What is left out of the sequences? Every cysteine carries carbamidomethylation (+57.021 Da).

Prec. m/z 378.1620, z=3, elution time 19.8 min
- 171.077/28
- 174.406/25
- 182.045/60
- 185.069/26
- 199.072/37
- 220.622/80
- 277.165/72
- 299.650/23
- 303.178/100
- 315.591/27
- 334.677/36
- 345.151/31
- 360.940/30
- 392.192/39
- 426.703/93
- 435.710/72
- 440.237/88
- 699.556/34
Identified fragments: b2-64 (199.07), y3(2+) (220.62), y4(2+) (277.17), y2 (303.18), y5(2+) (334.68), y6(2+) (392.19), y7-18(2+) (426.70), y7(2+) (435.71), y3 (440.24)
Candidates, best first:
  DM(ox)SDDLHQR (0.99)
Modified residues: oxidation on M2
Molecular formula: C43H69N15O19S
Error: +2.4 ppm
Share of listed intensity explained: 69%
From protein: PPPDE domain-containing protein (BV898_00184, A0A1W0XEZ9)
Species: Hypsibius exemplaris
Stretches of unproven order: D1-M2, Q8-R9

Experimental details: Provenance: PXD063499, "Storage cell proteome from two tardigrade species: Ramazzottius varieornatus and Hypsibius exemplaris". Organisms in this study: Ramazzottius varieornatus and Hypsibius exemplaris. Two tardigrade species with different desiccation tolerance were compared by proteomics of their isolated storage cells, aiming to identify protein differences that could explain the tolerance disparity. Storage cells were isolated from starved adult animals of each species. Sample details: material: storage cells; treatment: starved 48 h. Proteolytic enzyme: trypsin. Acquired on Orbitrap Exploris 480 with HCD.